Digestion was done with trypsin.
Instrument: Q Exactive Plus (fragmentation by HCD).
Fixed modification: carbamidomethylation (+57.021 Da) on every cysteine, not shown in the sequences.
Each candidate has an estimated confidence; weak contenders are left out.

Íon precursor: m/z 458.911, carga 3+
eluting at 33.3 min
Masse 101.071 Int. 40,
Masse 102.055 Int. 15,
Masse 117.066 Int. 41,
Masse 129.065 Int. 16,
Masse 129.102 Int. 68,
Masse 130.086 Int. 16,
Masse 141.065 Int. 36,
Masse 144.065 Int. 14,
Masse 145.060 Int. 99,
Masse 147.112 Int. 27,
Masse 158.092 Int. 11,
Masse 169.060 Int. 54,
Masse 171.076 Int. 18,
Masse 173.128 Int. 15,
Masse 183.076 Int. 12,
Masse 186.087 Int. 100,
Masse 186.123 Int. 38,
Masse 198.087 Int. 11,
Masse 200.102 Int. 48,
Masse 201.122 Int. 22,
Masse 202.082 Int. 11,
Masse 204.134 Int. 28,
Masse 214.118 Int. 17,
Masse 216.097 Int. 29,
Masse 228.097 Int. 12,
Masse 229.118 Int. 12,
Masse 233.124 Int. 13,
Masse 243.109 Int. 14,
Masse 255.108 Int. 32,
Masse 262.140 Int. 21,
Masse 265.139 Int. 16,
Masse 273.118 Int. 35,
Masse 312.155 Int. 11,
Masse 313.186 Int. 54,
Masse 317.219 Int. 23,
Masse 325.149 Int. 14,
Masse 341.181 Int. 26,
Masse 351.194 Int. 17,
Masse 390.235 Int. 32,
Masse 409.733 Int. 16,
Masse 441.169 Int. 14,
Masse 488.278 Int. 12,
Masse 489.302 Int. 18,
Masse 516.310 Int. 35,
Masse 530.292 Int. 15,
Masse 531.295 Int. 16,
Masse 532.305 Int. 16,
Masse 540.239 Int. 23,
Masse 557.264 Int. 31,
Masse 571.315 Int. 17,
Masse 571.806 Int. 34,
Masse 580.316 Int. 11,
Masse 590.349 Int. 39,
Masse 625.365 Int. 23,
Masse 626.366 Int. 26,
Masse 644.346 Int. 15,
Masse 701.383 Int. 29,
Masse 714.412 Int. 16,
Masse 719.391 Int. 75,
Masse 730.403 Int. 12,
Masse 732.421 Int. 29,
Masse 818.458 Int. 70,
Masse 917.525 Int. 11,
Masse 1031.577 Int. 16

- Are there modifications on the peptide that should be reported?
  No modification to report.

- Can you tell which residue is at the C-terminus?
  Lysine, K.

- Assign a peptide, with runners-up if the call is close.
  SGAQNVVETVKDK
Estimated probability: 99%

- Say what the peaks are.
  imm. Q at 101.071, imm. E at 102.055, a2 at 117.066, internal GA at 129.065, y1-H2O at 129.102, y1-NH3 at 130.086, b2 at 145.060, y1 at 147.112, internal TV-CO at 173.128, internal NV-CO at 186.123, b3-H2O at 198.087, internal AQ at 200.102, internal TV at 201.122, internal NV at 214.118, b3 at 216.097, internal VE at 229.118, internal QN at 243.109, y2 at 262.140, internal NVV at 313.186, y6-H2O++ at 351.194, y3 at 390.235, y7++ at 409.733, b5-NH3 at 441.169, y4 at 489.302, b6-NH3 at 540.239, b6 at 557.264, y10-H2O++ at 571.315, y10-NH3++ at 571.806, y10++ at 580.316, y5 at 590.349, y12++ at 644.346, y6-H2O at 701.383, y6 at 719.391, y7 at 818.458, y8 at 917.525, y9 at 1031.577

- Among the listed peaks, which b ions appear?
  b2, b3 and b6.